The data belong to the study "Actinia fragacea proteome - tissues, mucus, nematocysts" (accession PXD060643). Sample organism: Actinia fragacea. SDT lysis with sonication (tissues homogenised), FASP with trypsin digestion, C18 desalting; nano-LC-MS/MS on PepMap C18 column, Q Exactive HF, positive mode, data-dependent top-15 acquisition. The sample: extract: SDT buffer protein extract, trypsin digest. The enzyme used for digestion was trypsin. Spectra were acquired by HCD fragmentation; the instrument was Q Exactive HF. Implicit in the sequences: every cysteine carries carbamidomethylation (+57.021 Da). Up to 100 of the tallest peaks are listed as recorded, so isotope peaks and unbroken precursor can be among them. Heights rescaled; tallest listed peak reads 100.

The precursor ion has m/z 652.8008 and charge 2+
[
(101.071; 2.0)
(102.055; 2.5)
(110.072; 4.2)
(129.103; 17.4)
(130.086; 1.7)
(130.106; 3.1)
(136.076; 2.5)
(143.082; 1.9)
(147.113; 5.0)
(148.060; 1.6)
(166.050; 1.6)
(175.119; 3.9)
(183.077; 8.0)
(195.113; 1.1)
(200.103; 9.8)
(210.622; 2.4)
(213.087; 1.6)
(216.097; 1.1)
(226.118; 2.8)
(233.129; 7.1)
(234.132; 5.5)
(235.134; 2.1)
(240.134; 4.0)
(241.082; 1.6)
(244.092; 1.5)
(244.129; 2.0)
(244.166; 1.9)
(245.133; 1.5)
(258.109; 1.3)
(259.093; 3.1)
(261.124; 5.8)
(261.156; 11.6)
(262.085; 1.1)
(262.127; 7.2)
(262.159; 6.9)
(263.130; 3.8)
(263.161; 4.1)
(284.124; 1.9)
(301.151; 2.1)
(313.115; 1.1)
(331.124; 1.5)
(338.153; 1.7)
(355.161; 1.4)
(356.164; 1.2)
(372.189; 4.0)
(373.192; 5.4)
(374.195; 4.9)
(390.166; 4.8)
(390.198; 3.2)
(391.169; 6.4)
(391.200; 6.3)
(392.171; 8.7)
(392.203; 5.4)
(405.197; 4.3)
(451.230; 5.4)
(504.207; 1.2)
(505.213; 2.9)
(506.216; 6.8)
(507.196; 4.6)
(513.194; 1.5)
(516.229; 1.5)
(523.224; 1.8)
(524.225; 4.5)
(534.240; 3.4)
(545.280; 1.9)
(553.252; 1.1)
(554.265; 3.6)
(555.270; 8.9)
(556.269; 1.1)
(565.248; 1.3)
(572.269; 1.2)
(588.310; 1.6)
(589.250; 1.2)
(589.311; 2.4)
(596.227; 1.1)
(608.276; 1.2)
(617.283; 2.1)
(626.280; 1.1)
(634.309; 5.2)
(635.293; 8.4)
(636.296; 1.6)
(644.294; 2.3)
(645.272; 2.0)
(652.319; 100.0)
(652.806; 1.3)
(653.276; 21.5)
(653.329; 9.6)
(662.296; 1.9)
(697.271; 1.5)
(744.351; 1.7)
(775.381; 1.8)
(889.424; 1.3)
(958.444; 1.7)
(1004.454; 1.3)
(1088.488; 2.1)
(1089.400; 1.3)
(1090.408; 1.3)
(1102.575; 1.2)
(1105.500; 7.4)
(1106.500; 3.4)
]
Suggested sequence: AQTDNLQEKEE, probability 99%
Elemental formula: C52H85N15O24; Calculated mass: 1303.5892 Da; Matched intensity: 16%; Protein match: HIV Tat-specific factor 1-like (LOC116301984, A0A6P8IJX9); Protein positions: 86-96; Neutral mass: 1303.587 Da; Termini: one end was not made by the enzyme
Fragment assignments: b2 at 200.103; b2-NH3 at 183.077; y9 at 1105.500; y3 at 405.197; y4 at 534.240; y9 iso1 at 1106.500; y2-H2O at 259.093; imm(E) at 102.055; prec-NH3++ at 644.294; b3 at 301.151; y10++ at 617.283; y5-NH3 at 645.272; imm(Q) at 101.071; b3-NH3 at 284.124; y5 at 662.296; y6 at 775.381; y1 at 148.060; b5-NH3 at 513.194; y4-H2O at 516.229; int. TDN at 331.124; prec++ at 652.806; y8 at 1004.454; y7 at 889.424; y10-H2O++ at 608.276; b6-NH3 at 626.280; int. TDN-H2O at 313.115; y9++ at 553.252